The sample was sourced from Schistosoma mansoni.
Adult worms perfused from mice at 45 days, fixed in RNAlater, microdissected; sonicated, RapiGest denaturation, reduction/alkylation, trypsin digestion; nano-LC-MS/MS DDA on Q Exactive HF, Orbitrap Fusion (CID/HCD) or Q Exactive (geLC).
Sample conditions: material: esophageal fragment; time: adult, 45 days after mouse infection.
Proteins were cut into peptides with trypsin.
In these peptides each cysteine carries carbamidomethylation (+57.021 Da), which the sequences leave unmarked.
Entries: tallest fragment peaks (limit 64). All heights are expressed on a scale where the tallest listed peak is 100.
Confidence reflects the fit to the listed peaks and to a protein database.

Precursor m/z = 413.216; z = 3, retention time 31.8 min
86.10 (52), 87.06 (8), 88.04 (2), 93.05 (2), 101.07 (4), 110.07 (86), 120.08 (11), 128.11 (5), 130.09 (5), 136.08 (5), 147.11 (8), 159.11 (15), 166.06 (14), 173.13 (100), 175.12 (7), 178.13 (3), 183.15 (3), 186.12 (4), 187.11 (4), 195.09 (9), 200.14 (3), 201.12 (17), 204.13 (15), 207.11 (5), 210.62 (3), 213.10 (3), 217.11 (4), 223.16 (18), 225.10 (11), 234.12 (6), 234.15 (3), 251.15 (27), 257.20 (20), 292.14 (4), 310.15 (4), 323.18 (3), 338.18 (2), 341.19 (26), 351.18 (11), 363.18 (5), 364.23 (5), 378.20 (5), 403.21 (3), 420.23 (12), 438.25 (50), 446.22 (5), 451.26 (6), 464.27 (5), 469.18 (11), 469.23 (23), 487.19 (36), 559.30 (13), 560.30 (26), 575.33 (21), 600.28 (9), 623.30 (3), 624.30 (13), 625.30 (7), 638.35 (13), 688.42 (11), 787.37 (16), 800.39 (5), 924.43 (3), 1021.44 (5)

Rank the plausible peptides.
SLIHSFDPHGK (confidence 99%)

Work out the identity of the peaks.
y1 = 147.11 | y2 = 204.13 | y3 = 341.19 | y4 = 438.25 | y7 = 787.37 | y8 = 924.43 | b2 = 201.12 | b4 = 451.26 | b7 = 800.39 | y1-NH3 = 130.09 | y2-H2O = 186.12 | y2-NH3 = 187.11 | y3-H2O = 323.18 | y4-H2O = 420.23 | a2 = 173.13 | int(HG) = 195.09 | int(IH-CO) = 223.16 | int(HS) = 225.10 | int(IH) = 251.15 | int(PHG) = 292.14 | int(IHS) = 338.18 | int(LIH) = 364.23 | int(HSFD) = 487.19 | immonium L/I = 86.10 | immonium D = 88.04 | immonium H = 110.07 | immonium F = 120.08

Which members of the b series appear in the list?
b2, b4 and b7.